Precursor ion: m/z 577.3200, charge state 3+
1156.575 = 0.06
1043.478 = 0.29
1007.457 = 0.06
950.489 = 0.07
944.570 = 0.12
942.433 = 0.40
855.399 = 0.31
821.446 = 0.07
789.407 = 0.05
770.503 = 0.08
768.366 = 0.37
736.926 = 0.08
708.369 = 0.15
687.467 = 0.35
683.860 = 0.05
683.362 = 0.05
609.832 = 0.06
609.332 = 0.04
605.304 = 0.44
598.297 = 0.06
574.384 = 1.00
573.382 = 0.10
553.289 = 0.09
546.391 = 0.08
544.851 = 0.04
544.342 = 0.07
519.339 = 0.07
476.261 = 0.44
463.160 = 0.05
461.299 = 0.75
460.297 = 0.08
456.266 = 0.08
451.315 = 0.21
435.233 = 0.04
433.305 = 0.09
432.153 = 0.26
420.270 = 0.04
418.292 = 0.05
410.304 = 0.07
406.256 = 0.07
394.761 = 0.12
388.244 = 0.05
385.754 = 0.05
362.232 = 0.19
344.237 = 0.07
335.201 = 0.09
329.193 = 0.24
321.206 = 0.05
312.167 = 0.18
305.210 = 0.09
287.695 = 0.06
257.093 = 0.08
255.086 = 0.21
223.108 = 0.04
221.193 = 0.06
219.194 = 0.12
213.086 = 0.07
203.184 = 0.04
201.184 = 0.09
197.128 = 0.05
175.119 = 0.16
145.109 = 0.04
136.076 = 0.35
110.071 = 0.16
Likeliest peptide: (itraq8)-GVLLTSSYEFPGR
ID confidence: very strong
Modified residues: an iTRAQ 8-plex tag on the N-terminus
Formula: C72[13C]7H124N19[15N]O23
Mass error: +1.6 ppm
Matched intensity: 62%
Cleavages seen: 11 of 12
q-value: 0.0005
Species: Phaeodactylum tricornutum
Matched peaks:
* 136.076 = Imm-Y
* 175.119 = y1
* 305.210 = cleaved tag
* 312.167 = y3-NH3
* 329.193 = y3
* 362.232 = b1
* 433.305 = a2
* 461.299 = b2
* 476.261 = y4
* 546.391 = a3
* 574.384 = b3
* 605.304 = y5
* 687.467 = b4
* 768.366 = y6
* 770.503 = b5-H2O
* 855.399 = y7
* 942.433 = y8
* 944.570 = b7-H2O
* 1043.478 = y9

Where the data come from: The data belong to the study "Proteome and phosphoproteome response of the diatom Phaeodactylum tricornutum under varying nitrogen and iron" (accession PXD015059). Taxonomy: Phaeodactylum tricornutum. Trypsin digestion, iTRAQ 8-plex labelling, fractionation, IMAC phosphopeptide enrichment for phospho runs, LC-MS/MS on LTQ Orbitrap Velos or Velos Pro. Sample conditions: material: cells. For digestion, trypsin was used. Instrument = LTQ Orbitrap Velos.